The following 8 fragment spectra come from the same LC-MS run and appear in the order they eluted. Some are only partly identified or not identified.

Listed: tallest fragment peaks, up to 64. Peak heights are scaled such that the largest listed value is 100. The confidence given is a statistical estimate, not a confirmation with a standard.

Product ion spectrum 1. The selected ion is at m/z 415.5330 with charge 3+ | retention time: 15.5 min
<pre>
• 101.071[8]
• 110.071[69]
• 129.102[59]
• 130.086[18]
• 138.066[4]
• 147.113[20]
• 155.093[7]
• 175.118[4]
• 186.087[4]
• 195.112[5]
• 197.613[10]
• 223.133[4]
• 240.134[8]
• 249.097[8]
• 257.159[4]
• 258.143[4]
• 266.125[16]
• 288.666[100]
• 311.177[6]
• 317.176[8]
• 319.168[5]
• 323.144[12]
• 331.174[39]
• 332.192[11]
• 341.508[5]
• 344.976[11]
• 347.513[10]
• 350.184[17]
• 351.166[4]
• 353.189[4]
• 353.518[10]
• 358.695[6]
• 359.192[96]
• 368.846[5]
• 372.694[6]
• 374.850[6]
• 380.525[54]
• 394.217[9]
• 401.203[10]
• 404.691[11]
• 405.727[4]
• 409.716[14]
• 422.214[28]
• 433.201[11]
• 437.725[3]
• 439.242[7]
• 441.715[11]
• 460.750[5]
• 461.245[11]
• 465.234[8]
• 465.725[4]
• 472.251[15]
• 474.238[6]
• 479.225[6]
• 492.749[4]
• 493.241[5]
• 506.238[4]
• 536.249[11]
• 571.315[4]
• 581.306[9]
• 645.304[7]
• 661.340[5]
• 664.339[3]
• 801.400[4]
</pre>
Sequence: QNQIPTEDGSR
Estimated confidence: 0.45
Could also be: APETAEQGDAQK 0.05
Different peptides fit this precursor.
Annotated peaks for the leading candidate: 101.071 -> a1, 175.118 -> y1, 319.168 -> y3, 437.725 -> y8²⁺, 492.749 -> y9-H2O²⁺, 493.241 -> y9-NH3²⁺, 581.306 -> b5, 664.339 -> b6-H2O

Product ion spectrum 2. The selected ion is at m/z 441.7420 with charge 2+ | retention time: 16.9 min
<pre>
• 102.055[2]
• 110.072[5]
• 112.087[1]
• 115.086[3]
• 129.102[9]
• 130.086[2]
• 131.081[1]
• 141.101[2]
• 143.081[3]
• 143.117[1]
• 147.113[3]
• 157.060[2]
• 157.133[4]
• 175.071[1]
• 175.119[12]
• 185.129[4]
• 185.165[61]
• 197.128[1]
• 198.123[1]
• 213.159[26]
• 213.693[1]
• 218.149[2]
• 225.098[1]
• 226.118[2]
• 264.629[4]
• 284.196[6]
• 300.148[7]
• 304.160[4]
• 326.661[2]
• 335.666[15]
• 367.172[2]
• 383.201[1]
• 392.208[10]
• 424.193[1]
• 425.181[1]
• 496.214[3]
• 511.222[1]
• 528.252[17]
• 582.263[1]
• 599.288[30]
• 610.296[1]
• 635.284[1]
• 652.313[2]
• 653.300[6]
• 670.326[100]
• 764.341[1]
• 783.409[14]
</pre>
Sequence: VLAASHER
Estimated confidence: 0.99
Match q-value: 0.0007
Annotated peaks: 102.055 -> imm(E), 110.072 -> imm(H), 112.087 -> imm(R-NH3), 115.086 -> internal-AA-CO, 143.081 -> internal-AA, 157.133 -> internal-LA-CO, 175.119 -> y1, 185.129 -> internal-LA, 185.165 -> a2, 213.159 -> b2, 225.098 -> internal-SH, 264.629 -> y4²⁺, 284.196 -> b3, 300.148 -> y5²⁺, 304.160 -> y2, 326.661 -> y6-H2O²⁺, 335.666 -> y6²⁺, 367.172 -> internal-AASH, 383.201 -> y7-H2O²⁺, 392.208 -> y7²⁺, 424.193 -> y3-NH3, 511.222 -> y4-NH3, 528.252 -> y4, 582.263 -> y5-NH3, 599.288 -> y5, 652.313 -> y6-H2O, 653.300 -> y6-NH3, 670.326 -> y6, 783.409 -> y7

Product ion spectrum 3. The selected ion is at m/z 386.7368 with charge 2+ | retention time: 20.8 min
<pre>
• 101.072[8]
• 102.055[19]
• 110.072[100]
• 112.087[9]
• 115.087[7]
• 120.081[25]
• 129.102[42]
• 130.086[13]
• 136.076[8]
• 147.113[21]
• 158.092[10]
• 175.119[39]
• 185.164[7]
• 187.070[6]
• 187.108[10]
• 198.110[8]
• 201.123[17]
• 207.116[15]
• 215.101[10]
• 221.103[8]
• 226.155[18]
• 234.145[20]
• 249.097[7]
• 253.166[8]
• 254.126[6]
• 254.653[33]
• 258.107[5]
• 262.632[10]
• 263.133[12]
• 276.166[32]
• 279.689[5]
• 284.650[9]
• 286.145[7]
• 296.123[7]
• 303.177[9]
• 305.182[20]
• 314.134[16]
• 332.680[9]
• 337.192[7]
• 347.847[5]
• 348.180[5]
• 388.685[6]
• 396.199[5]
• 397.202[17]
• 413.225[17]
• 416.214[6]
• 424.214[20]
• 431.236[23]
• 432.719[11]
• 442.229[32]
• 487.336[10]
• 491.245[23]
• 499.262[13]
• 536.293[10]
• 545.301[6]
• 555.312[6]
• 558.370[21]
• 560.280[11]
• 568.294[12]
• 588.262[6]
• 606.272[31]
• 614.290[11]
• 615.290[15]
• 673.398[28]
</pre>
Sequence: VDAAIRK
Estimated confidence: 0.90
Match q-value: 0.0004
Annotated peaks: 112.087 -> imm(R-NH3), 129.102 -> y1-H2O, 130.086 -> y1-NH3, 147.113 -> y1, 187.108 -> a2, 215.101 -> b2, 279.689 -> y5²⁺, 286.145 -> b3, 487.336 -> y4, 558.370 -> y5, 673.398 -> y6
Probable second peptide in the scan: KPSELNGEASK (3+), giving 226.155 -> b2, 234.145 -> y2, 305.182 -> y3, 442.229 -> b4, 491.245 -> y5, 555.312 -> b5

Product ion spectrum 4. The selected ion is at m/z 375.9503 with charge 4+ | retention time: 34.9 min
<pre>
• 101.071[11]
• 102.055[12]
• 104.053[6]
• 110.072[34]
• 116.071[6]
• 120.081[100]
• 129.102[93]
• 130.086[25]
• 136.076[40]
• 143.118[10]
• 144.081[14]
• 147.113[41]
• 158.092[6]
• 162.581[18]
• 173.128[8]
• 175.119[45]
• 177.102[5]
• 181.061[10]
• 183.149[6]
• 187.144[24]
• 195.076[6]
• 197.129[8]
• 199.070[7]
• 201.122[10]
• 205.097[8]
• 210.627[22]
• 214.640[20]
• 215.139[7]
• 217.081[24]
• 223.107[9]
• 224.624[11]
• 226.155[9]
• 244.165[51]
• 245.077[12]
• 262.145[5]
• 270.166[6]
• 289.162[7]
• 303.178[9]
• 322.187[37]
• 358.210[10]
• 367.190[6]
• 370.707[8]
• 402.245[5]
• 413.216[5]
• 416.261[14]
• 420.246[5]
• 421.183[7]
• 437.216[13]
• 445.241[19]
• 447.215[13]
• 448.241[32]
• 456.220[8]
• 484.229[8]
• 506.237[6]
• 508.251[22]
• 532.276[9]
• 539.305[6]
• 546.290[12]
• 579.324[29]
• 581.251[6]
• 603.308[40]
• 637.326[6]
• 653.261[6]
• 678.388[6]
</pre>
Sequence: VKFIHDQTSSNPK
Estimated confidence: 0.99
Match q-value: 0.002
Annotated peaks: 101.071 -> imm(Q), 110.072 -> imm(H), 120.081 -> imm(F), 129.102 -> y1-H2O, 130.086 -> y1-NH3, 147.113 -> y1, 226.155 -> y2-H2O, 244.165 -> y2, 358.210 -> y3, 370.707 -> b6²⁺, 445.241 -> y4, 532.276 -> y5
Probable second peptide in the scan: GRPHVYLQR (3+), giving 175.119 -> y1, 303.178 -> y2, 416.261 -> y3, 448.241 -> b4, 579.324 -> y4, 678.388 -> y5

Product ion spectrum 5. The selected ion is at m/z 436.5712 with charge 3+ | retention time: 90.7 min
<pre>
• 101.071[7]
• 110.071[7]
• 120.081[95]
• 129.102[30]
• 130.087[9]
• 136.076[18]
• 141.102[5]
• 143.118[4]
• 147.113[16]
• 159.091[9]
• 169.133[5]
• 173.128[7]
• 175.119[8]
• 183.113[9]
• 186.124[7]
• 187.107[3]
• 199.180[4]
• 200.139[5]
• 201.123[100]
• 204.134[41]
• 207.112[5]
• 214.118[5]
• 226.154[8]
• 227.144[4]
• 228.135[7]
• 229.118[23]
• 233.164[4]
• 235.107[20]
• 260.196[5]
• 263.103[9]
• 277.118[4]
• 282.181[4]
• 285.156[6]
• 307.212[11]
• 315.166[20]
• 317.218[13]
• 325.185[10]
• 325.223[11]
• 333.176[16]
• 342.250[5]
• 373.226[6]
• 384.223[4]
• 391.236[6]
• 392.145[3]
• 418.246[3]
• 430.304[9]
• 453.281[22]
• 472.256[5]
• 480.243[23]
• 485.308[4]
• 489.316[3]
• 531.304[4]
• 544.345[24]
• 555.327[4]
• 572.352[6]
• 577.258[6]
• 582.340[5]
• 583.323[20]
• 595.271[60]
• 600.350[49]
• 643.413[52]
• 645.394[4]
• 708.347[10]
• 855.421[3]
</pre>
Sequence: KPVQFLDFEGK
Estimated confidence: 0.99
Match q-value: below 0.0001
Annotated peaks: 101.071 -> imm(Q), 120.081 -> imm(F), 129.102 -> y1-H2O, 130.087 -> y1-NH3, 147.113 -> y1, 186.124 -> y2-H2O, 187.107 -> y2-NH3, 200.139 -> internal-VQ-CO, 204.134 -> y2, 226.154 -> b2, 227.144 -> b4²⁺, 228.135 -> internal-VQ, 235.107 -> internal-DF-CO, 263.103 -> internal-DF, 277.118 -> internal-FE, 307.212 -> b3-H2O, 315.166 -> y3-H2O, 325.185 -> internal-PVQ, 325.223 -> b3, 333.176 -> y3, 392.145 -> internal-DFE, 453.281 -> b4, 472.256 -> internal-PVQF, 480.243 -> y4, 572.352 -> a5, 577.258 -> y5-H2O, 582.340 -> b5-H2O, 583.323 -> b5-NH3, 595.271 -> y5, 600.350 -> b5, 855.421 -> y7
Probable second peptide in the scan: DLVNIGLK (2+), giving 229.118 -> b2, 260.196 -> y2, 317.218 -> y3, 430.304 -> y4, 544.345 -> y5, 643.413 -> y6

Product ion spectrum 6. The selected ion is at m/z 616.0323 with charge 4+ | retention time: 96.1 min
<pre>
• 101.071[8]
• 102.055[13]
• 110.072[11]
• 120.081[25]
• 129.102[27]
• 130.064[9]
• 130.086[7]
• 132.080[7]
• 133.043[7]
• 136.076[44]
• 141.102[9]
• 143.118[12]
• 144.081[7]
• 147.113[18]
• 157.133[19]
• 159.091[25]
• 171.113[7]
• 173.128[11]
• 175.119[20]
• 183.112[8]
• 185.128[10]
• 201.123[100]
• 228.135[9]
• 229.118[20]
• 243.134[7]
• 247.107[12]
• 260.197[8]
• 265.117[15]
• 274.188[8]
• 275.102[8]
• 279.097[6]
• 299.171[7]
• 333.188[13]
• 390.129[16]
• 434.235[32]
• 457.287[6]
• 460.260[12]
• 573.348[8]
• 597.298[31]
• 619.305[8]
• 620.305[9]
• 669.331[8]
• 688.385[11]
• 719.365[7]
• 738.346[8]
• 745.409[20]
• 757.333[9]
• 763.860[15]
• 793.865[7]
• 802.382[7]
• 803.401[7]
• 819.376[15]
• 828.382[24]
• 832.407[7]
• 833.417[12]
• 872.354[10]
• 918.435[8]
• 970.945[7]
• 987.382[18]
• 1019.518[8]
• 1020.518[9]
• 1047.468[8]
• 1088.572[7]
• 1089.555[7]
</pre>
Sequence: DIEYDAVEGDQHNC(cam)HFASILK
Estimated confidence: 0.90
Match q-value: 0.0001
Annotated peaks: 101.071 -> imm(Q), 102.055 -> imm(E), 110.072 -> imm(H), 120.081 -> imm(F), 129.102 -> y1-H2O, 130.086 -> y1-NH3, 133.043 -> imm(C(cam)), 136.076 -> imm(Y), 147.113 -> y1, 201.123 -> a2, 229.118 -> b2, 260.197 -> y2, 763.860 -> y13²⁺, 819.376 -> y14-H2O²⁺, 828.382 -> y14²⁺, 970.945 -> y17²⁺, 1089.555 -> y9

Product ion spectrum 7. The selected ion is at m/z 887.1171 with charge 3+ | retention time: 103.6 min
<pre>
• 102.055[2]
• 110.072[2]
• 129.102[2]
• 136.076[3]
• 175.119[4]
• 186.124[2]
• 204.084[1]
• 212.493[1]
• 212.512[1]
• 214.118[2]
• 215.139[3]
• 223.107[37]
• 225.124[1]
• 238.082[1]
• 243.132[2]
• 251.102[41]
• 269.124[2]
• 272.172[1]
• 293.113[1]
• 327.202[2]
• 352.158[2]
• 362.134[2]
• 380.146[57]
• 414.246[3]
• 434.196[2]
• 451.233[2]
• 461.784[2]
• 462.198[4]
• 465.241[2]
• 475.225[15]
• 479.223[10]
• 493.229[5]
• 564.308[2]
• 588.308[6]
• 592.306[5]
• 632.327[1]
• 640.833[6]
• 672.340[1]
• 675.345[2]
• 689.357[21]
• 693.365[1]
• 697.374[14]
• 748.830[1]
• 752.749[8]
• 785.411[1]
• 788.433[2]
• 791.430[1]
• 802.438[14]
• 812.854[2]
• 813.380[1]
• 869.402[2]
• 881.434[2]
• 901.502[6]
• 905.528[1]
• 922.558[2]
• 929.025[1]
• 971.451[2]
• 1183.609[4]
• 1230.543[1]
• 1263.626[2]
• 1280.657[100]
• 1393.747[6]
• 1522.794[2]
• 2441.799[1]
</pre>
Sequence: (ac)-MDDQRDLISNHEQLPILGNRPR
Estimated confidence: 0.90
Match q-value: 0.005
Annotated peaks: 102.055 -> imm(E), 110.072 -> imm(H), 175.119 -> y1, 272.172 -> y2, 461.784 -> y8²⁺, 748.830 -> b12²⁺, 752.749 -> y19³⁺, 812.854 -> b13²⁺, 869.402 -> b14²⁺, 881.434 -> p-NH3³⁺, 905.528 -> y8-NH3, 922.558 -> y8, 929.025 -> y16²⁺, 1230.543 -> b10

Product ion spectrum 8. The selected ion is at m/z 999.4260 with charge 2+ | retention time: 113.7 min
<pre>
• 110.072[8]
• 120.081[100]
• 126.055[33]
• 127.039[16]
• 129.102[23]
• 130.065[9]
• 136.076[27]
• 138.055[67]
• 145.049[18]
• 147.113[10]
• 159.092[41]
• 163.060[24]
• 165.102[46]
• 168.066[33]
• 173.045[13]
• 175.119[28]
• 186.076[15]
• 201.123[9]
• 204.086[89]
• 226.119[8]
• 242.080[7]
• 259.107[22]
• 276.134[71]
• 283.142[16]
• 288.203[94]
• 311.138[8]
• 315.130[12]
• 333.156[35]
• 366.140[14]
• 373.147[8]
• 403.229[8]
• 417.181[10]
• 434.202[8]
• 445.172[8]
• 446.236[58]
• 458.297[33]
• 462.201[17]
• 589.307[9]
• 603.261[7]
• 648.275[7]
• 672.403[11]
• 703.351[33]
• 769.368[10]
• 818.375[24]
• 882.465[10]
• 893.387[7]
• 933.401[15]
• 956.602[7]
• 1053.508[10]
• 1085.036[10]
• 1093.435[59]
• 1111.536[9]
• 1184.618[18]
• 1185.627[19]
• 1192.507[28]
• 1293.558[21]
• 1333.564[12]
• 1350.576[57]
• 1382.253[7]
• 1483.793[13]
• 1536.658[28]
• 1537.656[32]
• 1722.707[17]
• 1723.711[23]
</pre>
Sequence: FQGEWGTVC(cam)DDNWDLR
Estimated confidence: 0.99
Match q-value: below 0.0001
Annotated peaks: 120.081 -> imm(F), 159.092 -> imm(W), 175.119 -> y1, 201.123 -> internal-TV, 259.107 -> b2-NH3, 276.134 -> b2, 288.203 -> y2, 315.130 -> internal-QGE, 333.156 -> b3, 373.147 -> internal-GEW, 403.229 -> y3, 434.202 -> a4, 445.172 -> b4-NH3, 462.201 -> b4, 589.307 -> y4, 648.275 -> b5, 703.351 -> y5, 818.375 -> y6, 933.401 -> y7, 1093.435 -> y8, 1192.507 -> y9, 1293.558 -> y10, 1333.564 -> y11-NH3, 1350.576 -> y11, 1536.658 -> y12, 1537.656 -> y12 13C, 1722.707 -> y14, 1723.711 -> y14 13C

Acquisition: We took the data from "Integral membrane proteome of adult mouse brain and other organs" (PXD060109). The sample comes from Mus musculus. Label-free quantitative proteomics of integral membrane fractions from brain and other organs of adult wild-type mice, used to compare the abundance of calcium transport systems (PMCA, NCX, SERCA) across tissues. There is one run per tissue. The sample: genotype: wild type; material: spleen; extract: integral membrane fraction (carbonate-extracted); time: adult. Enzyme: trypsin.